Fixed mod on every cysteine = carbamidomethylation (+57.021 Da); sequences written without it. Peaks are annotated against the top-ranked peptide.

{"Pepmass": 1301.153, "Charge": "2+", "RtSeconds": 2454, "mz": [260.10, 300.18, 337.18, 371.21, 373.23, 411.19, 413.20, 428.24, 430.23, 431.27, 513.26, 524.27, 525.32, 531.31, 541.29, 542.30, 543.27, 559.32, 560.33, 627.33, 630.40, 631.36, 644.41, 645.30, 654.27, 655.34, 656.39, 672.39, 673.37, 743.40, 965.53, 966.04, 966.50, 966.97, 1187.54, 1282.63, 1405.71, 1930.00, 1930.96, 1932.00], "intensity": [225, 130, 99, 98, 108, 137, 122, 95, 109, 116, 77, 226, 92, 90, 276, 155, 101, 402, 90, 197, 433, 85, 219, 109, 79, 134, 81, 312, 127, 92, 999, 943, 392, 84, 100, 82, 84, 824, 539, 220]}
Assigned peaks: y2 260.10, b3 300.18, b4-H2O 413.20, y3-H2O 428.24, b4 431.27, a5 531.31, b5-H2O 541.29, b5 559.32, b5 iso1 560.33, y5 630.40, y5 iso1 631.36, a6 644.41, b6-H2O 654.27, b6-NH3 655.34, b6 672.39, b6 iso1 673.37, y6 743.40, y18²⁺ 965.53, y13 1405.71, y18 1930.00, y18 iso1 1930.96
What it could be:
1) EGIMQIPPTTQGTSSSNEIPSWIK | strong
PTMs: none
Molecular formula: C113H181N29O39S
Calculated monoisotopic mass: 2600.2792 Da
Intensity explained: 62%
Bond coverage: 8 of 23
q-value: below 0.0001
Protein's organism: Nitrosopumilus maritimus
Precursor neutral mass: 2600.291 Da
Residues the ladder does not order: E1-I3, P7-Q11, G12-E18, P20-W22, I23-K24

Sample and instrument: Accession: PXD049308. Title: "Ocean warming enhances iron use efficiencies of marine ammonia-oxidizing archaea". The sample comes from Nitrosopumilus maritimus SCM1. Mid-exponential cells; proteins extracted by modified bead-beating method, trypsin digested; LC-MS/MS on Dionex nanoLC coupled to Thermo Orbitrap Fusion. Sample details: strain: SCM1; material: whole cells; medium: trace metal clean medium with 1 mM ammonia. The proteins were cleaved with trypsin. Instrument for these spectra: Orbitrap Fusion. Fragment tolerance: 0.5 m/z.